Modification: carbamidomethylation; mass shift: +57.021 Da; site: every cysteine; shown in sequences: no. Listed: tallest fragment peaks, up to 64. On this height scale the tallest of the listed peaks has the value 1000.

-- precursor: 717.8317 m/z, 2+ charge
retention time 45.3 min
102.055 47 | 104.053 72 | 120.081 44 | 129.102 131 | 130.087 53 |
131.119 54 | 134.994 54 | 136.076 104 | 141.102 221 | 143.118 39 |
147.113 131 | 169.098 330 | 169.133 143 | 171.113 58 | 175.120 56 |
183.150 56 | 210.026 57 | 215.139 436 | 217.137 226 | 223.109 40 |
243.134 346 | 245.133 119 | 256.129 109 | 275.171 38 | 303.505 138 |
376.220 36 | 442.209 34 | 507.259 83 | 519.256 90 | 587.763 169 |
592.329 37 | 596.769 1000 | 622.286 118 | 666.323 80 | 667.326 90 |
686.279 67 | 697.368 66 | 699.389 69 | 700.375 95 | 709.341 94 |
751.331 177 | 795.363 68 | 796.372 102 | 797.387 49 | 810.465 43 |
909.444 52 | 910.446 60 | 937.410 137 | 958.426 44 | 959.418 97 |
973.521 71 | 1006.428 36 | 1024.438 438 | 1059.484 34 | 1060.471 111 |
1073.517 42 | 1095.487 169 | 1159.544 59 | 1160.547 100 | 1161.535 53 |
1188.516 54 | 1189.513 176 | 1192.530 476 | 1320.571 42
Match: IEPASWEDMTQK
Certainty: 0.99
Modified residues: none
Calculated monoisotopic mass: 1433.6497 Da
Precursor error: -0.6 ppm
Explained intensity: 63%
Cleavages seen: 10 of 11
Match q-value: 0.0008
Observed mass: 1433.649 Da
What each peak is:
102.055 47 immonium E | 104.053 72 immonium M | 120.081 44 unknown | 129.102 131 y1-H2O+ | 130.087 53 y1-NH3+ |
131.119 54 unknown | 134.994 54 unknown | 136.076 104 unknown | 141.102 221 internal PA-CO | 143.118 39 unknown |
147.113 131 y1+ | 169.098 330 internal PA | 169.133 143 unknown | 171.113 58 unknown | 175.120 56 unknown |
183.150 56 unknown | 210.026 57 unknown | 215.139 436 a2+ | 217.137 226 unknown | 223.109 40 unknown |
243.134 346 b2+ | 245.133 119 unknown | 256.129 109 internal PAS | 275.171 38 y2+ | 303.505 138 unknown |
376.220 36 y3+ | 442.209 34 internal PASW | 507.259 83 y4+ | 519.256 90 unknown | 587.763 169 y10-H2O++ |
592.329 37 unknown | 596.769 1000 y10++ | 622.286 118 y5+ | 666.323 80 b6-H2O+ | 667.326 90 unknown |
686.279 67 internal PASWED | 697.368 66 unknown | 699.389 69 unknown | 700.375 95 unknown | 709.341 94 unknown |
751.331 177 y6+ | 795.363 68 b7-H2O+ | 796.372 102 unknown | 797.387 49 unknown | 810.465 43 unknown |
909.444 52 unknown | 910.446 60 unknown | 937.410 137 y7+ | 958.426 44 unknown | 959.418 97 unknown |
973.521 71 unknown | 1006.428 36 y8-H2O+ | 1024.438 438 y8+ | 1059.484 34 unknown | 1060.471 111 unknown |
1073.517 42 unknown | 1095.487 169 y9+ | 1159.544 59 unknown | 1160.547 100 unknown | 1161.535 53 unknown |
1188.516 54 unknown | 1189.513 176 unknown | 1192.530 476 y10+ | 1320.571 42 unknown

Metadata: Species: Cohnella sp. Sample details: strain: 56 VKM B-36720; genome: JAZDQE000000000; material: culture supernatant (secretome); extract: in-gel tryptic digest. The digesting enzyme was trypsin. Acquisition: HCD on Q Exactive HF.